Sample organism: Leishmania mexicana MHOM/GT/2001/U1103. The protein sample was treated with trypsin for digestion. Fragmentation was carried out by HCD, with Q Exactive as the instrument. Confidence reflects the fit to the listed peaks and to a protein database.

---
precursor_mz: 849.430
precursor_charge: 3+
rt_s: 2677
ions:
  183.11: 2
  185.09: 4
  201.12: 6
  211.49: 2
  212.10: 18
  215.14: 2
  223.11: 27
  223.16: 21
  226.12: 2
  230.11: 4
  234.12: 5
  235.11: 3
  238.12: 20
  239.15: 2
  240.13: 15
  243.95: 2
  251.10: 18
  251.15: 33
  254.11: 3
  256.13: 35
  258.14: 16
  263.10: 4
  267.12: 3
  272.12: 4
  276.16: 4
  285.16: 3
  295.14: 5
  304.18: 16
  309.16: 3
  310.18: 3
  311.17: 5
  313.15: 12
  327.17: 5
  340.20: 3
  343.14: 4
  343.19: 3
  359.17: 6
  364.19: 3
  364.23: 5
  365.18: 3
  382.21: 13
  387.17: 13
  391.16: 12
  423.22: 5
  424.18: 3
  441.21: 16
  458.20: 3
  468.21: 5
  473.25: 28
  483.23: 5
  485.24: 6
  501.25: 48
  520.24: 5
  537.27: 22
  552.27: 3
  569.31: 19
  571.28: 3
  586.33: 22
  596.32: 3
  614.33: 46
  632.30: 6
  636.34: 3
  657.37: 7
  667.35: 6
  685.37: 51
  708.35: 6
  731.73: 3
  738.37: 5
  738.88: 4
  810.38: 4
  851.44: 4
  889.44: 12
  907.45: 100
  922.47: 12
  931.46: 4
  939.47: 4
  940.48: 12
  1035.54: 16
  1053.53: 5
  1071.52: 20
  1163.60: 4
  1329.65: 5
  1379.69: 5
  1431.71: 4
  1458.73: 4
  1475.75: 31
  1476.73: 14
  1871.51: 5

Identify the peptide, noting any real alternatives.
SYLHLAPSAMPNTQKPSSVNFEK
Reliability: 99%

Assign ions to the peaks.
int(PS)	185.09
int(PN)	212.10
a2+	223.11
int(LH-CO)	223.16
int(TQ)	230.11
int(APS-H2O)	238.12
b2+	251.10
int(LH)	251.15
int(PSS-H2O)	254.11
int(APS)	256.13
y2-H2O+	258.14
int(PSS)	272.12
y2+	276.16
int(PNT-H2O)	295.14
int(PNT)	313.15
int(APSA)	327.17
int(MPN)	343.14
b3+	364.19
int(LHL)	364.23
int(PSAM)	387.17
int(NFE)	391.16
y3+	423.22
int(PNTQ)	441.21
a4+	473.25
b4-H2O+	483.23
int(PSSVN)	485.24
b4+	501.25
y4-NH3+	520.24
y4+	537.27
int(PNTQK)	569.31
a5+	586.33
b5-H2O+	596.32
b5+	614.33
int(PSSVNF)	632.30
y5+	636.34
a6+	657.37
b6-H2O+	667.35
b6+	685.37
y13++	738.37
y7+	810.38
b8-H2O+	851.44
y8-H2O+	889.44
y8+	907.45
b9-H2O+	922.47
y17++	931.46
b9+	940.48
y9+	1035.54
b10-H2O+	1053.53
b10+	1071.52
y10+	1163.60
y13-NH3+	1458.73
y13+	1475.75